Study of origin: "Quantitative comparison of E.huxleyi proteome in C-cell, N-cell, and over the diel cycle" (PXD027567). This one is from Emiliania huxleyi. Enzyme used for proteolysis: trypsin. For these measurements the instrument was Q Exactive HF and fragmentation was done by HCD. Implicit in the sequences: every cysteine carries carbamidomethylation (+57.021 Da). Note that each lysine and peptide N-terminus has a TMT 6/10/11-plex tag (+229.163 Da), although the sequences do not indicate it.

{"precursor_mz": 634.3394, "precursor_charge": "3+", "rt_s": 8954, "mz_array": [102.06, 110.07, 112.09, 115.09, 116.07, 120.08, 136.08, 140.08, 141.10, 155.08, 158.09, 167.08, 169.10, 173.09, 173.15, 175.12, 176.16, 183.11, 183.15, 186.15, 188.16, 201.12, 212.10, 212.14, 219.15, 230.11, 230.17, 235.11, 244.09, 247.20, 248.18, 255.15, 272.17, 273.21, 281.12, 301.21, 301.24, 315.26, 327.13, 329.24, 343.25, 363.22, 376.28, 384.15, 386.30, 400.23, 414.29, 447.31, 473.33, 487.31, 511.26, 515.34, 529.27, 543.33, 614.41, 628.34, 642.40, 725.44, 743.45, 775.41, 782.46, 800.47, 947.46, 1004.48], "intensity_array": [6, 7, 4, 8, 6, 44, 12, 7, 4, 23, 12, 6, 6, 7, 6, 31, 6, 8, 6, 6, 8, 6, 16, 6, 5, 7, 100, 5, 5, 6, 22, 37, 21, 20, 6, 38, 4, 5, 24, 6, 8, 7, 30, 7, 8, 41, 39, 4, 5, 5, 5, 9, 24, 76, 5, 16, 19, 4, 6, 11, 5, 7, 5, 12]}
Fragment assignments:
- 175.12: y1+
- 272.17: y2+
- 400.23: y4+
- 529.27: y5+
- 628.34: y6+
- 775.41: y7+
- 947.46: y9+
- 1004.48: y10+
- 301.21: b1+
- 414.29: b2+
- 543.33: b3+
- 642.40: b4+
- 743.45: b5+
- 800.47: b6+
- 158.09: y1-NH3+
- 255.15: y2-NH3+
- 511.26: y5-H2O+
- 725.44: b5-H2O+
- 782.46: b6-H2O+
- 273.21: a1+
- 386.30: a2+
- 515.34: a3+
- 614.41: a4+
- 141.10: int AP-CO
- 155.08: int GP
- 169.10: int AP
- 183.11: int VT-H2O
- 201.12: int VT
- 212.10: int GPG
- 327.13: int PGGD
- 102.06: imm. E
- 112.09: imm. R-NH3
- 120.08: imm. F
- 230.17: tag ion
Candidate peptides:
1. AIEVTGPGGDFVEGAPR | 99%
Calculated monoisotopic mass: 1899.9893 Da
Mass error: +3.7 ppm
Backbone bonds with an ion: 14 of 16
Source protein: CSD domain-containing protein (EMIHUDRAFT_447689, R1CJP1)
Position in protein: 93-109
Order taken from the database: G9-D10, G14-A15